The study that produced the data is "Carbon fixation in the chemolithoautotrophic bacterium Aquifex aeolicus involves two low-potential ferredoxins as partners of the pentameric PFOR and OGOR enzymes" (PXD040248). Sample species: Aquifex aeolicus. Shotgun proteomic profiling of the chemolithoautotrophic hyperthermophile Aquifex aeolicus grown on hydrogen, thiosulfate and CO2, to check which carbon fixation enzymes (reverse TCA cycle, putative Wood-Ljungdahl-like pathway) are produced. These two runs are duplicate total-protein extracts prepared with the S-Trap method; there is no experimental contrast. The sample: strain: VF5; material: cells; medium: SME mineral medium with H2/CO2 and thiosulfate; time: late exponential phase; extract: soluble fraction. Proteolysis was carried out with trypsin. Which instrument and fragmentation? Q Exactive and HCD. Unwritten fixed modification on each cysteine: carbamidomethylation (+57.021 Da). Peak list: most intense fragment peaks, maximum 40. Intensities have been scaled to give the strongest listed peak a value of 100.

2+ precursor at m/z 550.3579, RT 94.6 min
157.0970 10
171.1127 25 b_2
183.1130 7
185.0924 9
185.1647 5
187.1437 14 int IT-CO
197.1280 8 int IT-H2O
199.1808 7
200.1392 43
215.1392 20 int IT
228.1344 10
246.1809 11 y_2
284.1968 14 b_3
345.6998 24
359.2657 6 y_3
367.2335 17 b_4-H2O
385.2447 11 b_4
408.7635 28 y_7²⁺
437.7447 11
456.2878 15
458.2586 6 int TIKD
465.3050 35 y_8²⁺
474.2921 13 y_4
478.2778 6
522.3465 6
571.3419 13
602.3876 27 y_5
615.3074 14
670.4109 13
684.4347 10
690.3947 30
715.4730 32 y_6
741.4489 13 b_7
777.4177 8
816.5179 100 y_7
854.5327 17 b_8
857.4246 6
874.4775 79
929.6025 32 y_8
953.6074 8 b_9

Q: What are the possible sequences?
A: GLITIKDIVK (firm, 99%)

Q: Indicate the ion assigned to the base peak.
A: Assignment for m/z 816.5179: y_7, i.e. the last 7 residues (TIKDIVK), charge 1+.

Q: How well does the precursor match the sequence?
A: The calculated m/z equals 550.3579; accordingly, the error equals 0.0 ppm.

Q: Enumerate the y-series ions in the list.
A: y2, y3, y4, y5, y6, y7 and y8.